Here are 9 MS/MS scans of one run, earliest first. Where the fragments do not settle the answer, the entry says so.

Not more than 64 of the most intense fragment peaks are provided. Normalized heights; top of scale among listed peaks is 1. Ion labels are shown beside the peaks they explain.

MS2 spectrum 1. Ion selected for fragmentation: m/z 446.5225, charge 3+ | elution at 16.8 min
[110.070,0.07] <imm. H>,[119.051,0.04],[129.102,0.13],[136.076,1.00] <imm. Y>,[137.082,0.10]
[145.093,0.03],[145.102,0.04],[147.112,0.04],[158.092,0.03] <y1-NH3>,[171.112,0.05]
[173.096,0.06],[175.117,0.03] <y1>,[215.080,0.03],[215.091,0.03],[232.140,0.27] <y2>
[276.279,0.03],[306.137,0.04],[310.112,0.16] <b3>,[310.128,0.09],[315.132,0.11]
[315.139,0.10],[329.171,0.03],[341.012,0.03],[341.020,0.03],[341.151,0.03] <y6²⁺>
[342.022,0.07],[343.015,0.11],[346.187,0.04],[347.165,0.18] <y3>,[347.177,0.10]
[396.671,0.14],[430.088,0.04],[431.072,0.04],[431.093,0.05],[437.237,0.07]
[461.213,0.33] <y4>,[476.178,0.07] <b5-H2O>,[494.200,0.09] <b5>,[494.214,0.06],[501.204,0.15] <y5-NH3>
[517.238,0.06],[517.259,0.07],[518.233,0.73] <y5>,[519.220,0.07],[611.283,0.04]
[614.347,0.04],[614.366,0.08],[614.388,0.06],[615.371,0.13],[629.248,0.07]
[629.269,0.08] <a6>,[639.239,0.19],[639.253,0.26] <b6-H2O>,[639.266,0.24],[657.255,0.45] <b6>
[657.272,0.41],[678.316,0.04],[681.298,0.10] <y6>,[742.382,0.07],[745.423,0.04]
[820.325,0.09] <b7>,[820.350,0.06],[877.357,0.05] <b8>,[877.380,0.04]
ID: DGHPSYYGNN[Deamidated]GR
Certainty: 95%
Competing matches: DGHPSYYGN[Deamidated]NGR 5%
PTMs: deamidation on N10
Formula: C56H76N18O21
Calculated monoisotopic mass: 1336.5432 Da

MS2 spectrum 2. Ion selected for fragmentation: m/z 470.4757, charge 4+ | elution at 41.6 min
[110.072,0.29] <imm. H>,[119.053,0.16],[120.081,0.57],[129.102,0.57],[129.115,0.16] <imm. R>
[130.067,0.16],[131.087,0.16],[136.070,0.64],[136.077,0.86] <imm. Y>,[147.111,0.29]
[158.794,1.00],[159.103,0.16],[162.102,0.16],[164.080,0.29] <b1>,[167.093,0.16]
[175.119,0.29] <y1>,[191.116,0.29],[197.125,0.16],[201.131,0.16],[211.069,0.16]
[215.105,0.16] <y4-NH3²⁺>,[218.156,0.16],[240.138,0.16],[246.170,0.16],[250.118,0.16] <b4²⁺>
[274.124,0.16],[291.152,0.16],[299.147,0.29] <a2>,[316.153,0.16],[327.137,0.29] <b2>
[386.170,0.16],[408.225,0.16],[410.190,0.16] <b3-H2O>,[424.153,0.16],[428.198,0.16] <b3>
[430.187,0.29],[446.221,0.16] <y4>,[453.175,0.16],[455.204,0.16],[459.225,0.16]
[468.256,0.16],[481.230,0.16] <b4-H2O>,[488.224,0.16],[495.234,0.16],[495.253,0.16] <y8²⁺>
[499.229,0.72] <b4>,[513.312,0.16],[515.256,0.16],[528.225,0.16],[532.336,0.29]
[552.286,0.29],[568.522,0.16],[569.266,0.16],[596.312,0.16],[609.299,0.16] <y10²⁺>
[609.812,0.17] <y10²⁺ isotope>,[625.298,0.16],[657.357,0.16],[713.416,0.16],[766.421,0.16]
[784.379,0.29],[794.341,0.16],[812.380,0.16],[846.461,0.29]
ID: [Delta:H(2)C(2)]-HYTAYDLDNWKGVDR
Certainty: 90%
PTMs: an acetaldehyde adduct on the N-terminus
Calculated monoisotopic mass: 1877.8697 Da

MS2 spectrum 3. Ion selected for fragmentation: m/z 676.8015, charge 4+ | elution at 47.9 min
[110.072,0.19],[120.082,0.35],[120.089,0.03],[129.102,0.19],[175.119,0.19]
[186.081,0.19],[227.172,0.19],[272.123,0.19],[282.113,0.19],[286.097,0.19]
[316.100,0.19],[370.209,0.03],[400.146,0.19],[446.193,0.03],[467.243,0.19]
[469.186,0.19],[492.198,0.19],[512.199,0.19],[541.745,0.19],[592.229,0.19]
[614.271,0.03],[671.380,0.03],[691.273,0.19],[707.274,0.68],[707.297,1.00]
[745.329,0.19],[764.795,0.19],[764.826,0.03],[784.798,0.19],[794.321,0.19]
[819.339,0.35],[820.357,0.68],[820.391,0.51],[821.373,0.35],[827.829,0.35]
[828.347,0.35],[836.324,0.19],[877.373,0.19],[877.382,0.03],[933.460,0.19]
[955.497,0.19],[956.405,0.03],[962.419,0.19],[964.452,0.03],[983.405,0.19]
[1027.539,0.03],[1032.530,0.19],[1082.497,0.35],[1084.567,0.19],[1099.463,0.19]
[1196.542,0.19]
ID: none found

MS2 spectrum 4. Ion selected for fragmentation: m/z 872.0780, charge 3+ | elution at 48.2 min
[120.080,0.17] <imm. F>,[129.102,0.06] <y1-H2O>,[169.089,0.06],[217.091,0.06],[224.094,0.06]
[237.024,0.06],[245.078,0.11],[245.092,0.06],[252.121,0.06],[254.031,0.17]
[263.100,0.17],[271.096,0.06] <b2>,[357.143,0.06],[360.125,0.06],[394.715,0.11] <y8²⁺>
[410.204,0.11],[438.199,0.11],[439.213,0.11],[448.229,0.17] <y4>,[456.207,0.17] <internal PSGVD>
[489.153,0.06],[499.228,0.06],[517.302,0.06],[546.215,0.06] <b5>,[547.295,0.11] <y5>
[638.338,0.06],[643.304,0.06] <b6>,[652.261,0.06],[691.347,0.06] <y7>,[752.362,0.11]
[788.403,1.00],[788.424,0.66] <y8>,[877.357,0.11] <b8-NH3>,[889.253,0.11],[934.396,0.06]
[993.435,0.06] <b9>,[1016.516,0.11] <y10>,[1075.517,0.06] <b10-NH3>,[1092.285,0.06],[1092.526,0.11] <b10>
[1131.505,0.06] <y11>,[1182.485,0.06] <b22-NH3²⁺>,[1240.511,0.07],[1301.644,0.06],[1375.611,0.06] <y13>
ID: [Acetyl]-NNAGFPHNVVFDEDEVPSGVDVSK
Certainty: 35%
Competing matches: something unlisted 65%

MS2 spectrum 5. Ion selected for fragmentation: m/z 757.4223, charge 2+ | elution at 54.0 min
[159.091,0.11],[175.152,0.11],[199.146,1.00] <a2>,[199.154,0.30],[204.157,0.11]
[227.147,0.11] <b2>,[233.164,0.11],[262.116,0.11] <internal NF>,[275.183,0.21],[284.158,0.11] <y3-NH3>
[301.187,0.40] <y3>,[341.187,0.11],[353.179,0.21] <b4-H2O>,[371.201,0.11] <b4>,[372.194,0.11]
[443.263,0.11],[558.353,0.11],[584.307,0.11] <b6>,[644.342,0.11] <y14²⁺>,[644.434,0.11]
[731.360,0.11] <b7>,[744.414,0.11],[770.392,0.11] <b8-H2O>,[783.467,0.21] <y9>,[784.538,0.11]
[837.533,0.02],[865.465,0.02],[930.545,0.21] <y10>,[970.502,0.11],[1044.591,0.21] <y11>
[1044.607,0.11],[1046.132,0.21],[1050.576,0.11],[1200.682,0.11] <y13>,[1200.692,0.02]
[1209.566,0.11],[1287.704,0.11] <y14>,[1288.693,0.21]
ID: [Delta:H(2)C(2)]-SISGVNFGLAAGLPGK
Certainty: 35%
Competing matches: something unlisted 65%

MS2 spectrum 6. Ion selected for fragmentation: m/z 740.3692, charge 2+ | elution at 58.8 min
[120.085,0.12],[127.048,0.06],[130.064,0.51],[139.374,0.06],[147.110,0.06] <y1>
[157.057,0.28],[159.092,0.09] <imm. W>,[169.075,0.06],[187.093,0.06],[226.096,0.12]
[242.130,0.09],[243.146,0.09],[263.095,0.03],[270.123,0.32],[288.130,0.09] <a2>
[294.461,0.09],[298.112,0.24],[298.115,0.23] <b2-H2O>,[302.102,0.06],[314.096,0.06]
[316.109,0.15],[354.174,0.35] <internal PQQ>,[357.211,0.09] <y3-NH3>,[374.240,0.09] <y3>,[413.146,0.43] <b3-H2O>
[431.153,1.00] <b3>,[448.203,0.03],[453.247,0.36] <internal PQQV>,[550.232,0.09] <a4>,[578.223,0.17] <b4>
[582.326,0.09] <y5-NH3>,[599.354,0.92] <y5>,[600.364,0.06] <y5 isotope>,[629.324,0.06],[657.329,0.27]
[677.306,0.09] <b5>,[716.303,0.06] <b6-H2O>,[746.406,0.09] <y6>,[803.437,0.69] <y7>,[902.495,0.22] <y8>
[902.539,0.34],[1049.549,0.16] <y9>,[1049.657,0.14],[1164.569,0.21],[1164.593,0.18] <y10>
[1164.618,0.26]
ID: [Acetyl]-SWDFVGFPQQVK
Certainty: 90%
PTMs: acetylation on the N-terminus
Formula: C71H98N16O19
Calculated monoisotopic mass: 1478.7194 Da

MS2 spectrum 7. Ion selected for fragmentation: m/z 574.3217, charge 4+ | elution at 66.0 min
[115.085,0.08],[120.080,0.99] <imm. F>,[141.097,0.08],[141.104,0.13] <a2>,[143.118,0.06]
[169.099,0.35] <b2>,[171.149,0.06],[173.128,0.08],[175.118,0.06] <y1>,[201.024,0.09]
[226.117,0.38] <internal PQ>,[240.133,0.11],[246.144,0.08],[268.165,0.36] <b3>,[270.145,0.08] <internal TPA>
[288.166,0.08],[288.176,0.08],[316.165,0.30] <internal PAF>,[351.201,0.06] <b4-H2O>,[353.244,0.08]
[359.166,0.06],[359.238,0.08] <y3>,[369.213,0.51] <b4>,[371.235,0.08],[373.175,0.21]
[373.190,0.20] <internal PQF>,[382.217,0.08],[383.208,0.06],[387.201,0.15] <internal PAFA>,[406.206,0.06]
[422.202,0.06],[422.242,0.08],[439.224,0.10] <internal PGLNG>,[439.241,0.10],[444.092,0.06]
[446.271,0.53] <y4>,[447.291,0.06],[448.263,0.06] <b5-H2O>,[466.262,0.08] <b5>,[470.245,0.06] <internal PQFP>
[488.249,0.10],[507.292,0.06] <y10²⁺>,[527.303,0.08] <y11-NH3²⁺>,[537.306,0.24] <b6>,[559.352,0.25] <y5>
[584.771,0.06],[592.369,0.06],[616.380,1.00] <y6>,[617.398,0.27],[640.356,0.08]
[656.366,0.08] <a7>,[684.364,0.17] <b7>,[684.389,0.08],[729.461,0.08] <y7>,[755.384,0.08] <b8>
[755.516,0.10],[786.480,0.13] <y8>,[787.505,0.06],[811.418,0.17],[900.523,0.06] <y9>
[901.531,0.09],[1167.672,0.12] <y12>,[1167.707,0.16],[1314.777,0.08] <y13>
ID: [Delta:H(2)C(2)]-AAVTPAFAPQFPGLNGLGLSIAR
Certainty: 45%
Competing matches: [Delta:H(2)C(2)]-AAVTPAFAPQFPGLNGLGLSLAR 45%

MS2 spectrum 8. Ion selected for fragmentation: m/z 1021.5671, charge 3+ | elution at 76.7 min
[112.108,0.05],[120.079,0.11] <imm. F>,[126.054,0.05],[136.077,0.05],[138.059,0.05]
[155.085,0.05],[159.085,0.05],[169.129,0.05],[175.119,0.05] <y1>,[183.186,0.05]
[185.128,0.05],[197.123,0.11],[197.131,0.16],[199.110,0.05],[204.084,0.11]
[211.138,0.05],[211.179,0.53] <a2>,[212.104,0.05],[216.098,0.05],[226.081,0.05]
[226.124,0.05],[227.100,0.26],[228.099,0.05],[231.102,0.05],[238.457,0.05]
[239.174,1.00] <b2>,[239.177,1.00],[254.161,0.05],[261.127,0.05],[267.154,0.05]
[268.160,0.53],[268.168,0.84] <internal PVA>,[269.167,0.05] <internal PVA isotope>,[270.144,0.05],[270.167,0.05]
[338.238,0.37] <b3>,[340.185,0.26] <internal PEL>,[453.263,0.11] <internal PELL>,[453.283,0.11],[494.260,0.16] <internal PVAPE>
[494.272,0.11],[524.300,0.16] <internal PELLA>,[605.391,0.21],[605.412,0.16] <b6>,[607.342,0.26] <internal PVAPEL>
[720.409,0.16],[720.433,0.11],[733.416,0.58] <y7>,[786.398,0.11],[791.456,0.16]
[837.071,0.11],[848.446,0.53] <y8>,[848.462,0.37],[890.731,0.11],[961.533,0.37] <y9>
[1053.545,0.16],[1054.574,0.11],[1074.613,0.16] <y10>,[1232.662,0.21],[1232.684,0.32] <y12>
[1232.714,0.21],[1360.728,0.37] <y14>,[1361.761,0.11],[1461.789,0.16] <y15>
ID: [Delta:H(2)C(2)]-VLVPVAPELLAFDPNTGAGTIIDSGTVITR
Certainty: 40%
Competing matches: something unlisted 60%

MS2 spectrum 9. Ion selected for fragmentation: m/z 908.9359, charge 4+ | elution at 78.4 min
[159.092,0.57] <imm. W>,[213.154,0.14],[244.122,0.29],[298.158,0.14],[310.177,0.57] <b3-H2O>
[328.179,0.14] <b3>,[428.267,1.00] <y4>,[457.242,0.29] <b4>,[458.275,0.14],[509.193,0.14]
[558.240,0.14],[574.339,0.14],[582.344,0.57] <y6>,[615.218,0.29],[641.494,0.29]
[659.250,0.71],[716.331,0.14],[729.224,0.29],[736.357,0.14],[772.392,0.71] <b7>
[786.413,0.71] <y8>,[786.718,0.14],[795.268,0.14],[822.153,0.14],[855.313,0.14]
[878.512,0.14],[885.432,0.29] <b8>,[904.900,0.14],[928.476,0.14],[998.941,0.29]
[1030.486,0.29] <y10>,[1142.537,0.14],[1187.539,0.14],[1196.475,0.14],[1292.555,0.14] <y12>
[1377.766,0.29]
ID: [Delta:H(2)C(2)]-TSIESDIIIGVLDSGIWPESDSFDDEGFGPPPSK
Certainty: 40%
Competing matches: something unlisted 60%

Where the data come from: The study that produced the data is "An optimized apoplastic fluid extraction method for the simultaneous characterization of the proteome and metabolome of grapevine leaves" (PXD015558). The biological material was derived from Vitis vinifera. The study optimises a vacuum-infiltration-centrifugation method to extract apoplastic fluid from grapevine leaves for simultaneous proteome and metabolome profiling. Two cultivars, Trincadeira and Regent, were sampled from clonal plants. Proteins were fractionated by 1D gel and digested in-gel. Apoplastic fluid from vacuum-infiltrated leaves; proteins precipitated with ammonium acetate in methanol, separated by 1D gel into two fractions, in-gel trypsin digestion; nanoLC425 Eksigent coupled to a TripleTOF 6600, search against NCBI Vitis vinifera. Experimental condition: material: leaf apoplastic fluid; extract: apoplastic proteins, methanol/ammonium acetate precipitated, in-gel trypsin digest. The protease here was trypsin. Spectra from TripleTOF 6600.